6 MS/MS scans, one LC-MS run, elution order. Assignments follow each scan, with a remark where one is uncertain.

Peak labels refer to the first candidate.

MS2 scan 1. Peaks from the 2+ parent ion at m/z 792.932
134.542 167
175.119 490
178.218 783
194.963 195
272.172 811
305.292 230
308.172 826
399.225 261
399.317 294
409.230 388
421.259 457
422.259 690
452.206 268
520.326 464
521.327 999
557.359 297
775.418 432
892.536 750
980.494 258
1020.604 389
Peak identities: 175.119 y1, 272.172 y2, 409.230 y3, 892.536 y8, 1020.604 y9
Sequences that fit:
  LQGEHQGSLIIHPR (90%)

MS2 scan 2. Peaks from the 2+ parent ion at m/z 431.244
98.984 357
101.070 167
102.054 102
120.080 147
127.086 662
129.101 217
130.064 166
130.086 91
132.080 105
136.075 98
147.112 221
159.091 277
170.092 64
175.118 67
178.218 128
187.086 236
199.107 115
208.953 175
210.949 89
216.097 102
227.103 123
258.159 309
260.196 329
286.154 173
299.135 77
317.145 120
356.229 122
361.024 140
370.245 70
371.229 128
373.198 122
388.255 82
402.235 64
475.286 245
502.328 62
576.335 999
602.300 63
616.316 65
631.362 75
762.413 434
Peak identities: 147.112 y1, 260.196 y2, 388.255 y3, 475.286 y4, 576.335 y5, 762.413 y6, 286.154 b2, 129.101 y1-H2O, 130.086 y1-NH3, 370.245 y3-H2O, 371.229 y3-NH3, 373.198 y6-NH3++, 258.159 a2, 216.097 int SQ, 299.135 int TSQ-H2O, 317.145 int TSQ, 101.070 imm. Q, 159.091 imm. W
Sequences that fit:
  VWTSQLK (99%)

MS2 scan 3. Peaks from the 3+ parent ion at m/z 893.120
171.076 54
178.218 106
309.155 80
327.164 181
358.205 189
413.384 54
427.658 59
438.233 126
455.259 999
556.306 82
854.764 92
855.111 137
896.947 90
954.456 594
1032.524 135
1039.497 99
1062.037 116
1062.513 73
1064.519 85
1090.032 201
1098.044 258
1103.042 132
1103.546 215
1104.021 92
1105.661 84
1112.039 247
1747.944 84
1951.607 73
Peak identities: 358.205 y3, 455.259 y4, 556.306 y5, 896.947 b18++, 954.456 b19++, 1112.039 b22++, 438.233 y4-NH3, 1039.497 y10-NH3, 1103.042 b22-H2O++, 309.155 int PPN, 1103.546 b22-H2O++ isotope
Sequences that fit:
  DGIARPEEGRPVVSGTGNDITTPPNK (60%)

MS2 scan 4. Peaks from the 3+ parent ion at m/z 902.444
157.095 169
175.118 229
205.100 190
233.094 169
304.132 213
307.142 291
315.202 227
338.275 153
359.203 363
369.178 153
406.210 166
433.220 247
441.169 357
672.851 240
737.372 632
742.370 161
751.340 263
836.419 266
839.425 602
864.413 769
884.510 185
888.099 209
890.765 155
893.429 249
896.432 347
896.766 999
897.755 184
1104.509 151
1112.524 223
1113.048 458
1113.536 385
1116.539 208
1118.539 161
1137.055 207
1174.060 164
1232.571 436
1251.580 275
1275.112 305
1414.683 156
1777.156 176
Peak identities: 175.118 y1, 359.203 y3, 672.851 y12++, 737.372 y13++, 1137.055 y22++, 1275.112 y24++, 433.220 b3, 751.340 b7, 864.413 b8, 1174.060 b22++, 1113.536 y10-NH3, 836.419 a8, 896.432 precursor-H2O+++, 896.766 precursor-NH3+++, 157.095 int GV, 369.178 int PGVD
Sequences that fit:
  RFESSSGLPGVDETLSQGQSQRPSR (90%)

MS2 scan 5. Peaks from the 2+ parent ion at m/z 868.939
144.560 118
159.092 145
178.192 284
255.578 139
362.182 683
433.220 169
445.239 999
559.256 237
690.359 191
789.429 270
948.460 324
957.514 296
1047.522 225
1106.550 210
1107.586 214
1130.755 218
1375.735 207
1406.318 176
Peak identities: 445.239 y4, 948.460 y8, 1047.522 y9, 362.182 b3, 433.220 b4, 690.359 b7, 789.429 b8, 1106.550 b11, 559.256 b6-H2O, 957.514 b10-H2O, 159.092 imm. W
Sequences that fit:
  (pyro)-QLHAGSLVSVMWPNSK (90%)

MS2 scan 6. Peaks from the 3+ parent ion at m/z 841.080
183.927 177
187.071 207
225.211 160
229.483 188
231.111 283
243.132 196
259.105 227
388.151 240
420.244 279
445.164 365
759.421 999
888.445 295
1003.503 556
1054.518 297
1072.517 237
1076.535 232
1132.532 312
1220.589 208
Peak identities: 420.244 y4, 759.421 y7, 1003.503 y9, 1132.532 y10, 259.105 b2, 388.151 b3, 445.164 b4, 1072.517 b10, 1054.518 b10-H2O, 231.111 a2, 187.071 int EG, 243.132 int LE
Sequences that fit:
  (pyro)-QFEGLADKLSFGLEDEPLETATK (90%)

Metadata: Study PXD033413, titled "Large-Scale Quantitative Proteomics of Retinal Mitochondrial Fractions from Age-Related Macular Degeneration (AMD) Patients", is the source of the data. Species of origin: Homo sapiens. Recorded for this sample: material: retinal pigment epithelium, organelle-enriched fraction; clinical group: early AMD (Minnesota Grading System stage 2). Digestion enzyme: trypsin. Measurements were performed with Orbitrap Fusion Lumos as the instrument.